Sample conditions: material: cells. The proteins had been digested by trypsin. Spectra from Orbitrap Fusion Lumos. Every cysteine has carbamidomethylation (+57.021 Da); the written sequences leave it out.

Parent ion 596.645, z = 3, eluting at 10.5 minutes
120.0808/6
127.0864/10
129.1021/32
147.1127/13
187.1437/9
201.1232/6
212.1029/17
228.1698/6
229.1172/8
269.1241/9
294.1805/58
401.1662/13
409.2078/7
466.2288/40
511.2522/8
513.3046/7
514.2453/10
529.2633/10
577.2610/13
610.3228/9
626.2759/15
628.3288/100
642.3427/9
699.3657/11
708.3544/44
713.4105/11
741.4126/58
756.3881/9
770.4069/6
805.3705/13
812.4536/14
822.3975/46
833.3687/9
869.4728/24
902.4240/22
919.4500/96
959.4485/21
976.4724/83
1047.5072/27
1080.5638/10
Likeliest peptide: VKGDLDIAGPNLEGDFK - high
PTMs: none; Calculated monoisotopic mass: 1786.9101 Da; Share of listed intensity explained: 90%; Cleavages seen: 12 of 16; Order not shown by the fragments: V1-K2, G3-L5, L12-E13
Assignments:
120.0808/6 "imm(F)"
127.0864/10 "unassigned"
129.1021/32 "y1-H2O"
147.1127/13 "y1"
187.1437/9 "unassigned"
201.1232/6 "DL-CO internal"
212.1029/17 "PN internal"
228.1698/6 "b2"
229.1172/8 "DL internal"
269.1241/9 "GPN internal"
294.1805/58 "y2"
401.1662/13 "GDLD internal"
409.2078/7 "y3"
466.2288/40 "y4"
511.2522/8 "PNLEG internal"
513.3046/7 "b5"
514.2453/10 "unassigned"
529.2633/10 "unassigned"
577.2610/13 "y5-H2O"
610.3228/9 "b6-H2O"
626.2759/15 "PNLEGD internal"
628.3288/100 "b6"
642.3427/9 "unassigned"
699.3657/11 "unassigned"
708.3544/44 "y6"
713.4105/11 "unassigned"
741.4126/58 "b7"
756.3881/9 "unassigned"
770.4069/6 "unassigned"
805.3705/13 "y7-NH3"
812.4536/14 "b8"
822.3975/46 "y7"
833.3687/9 "unassigned"
869.4728/24 "b9"
902.4240/22 "y8-NH3"
919.4500/96 "y8"
959.4485/21 "y9-NH3"
976.4724/83 "y9"
1047.5072/27 "y10"
1080.5638/10 "b11"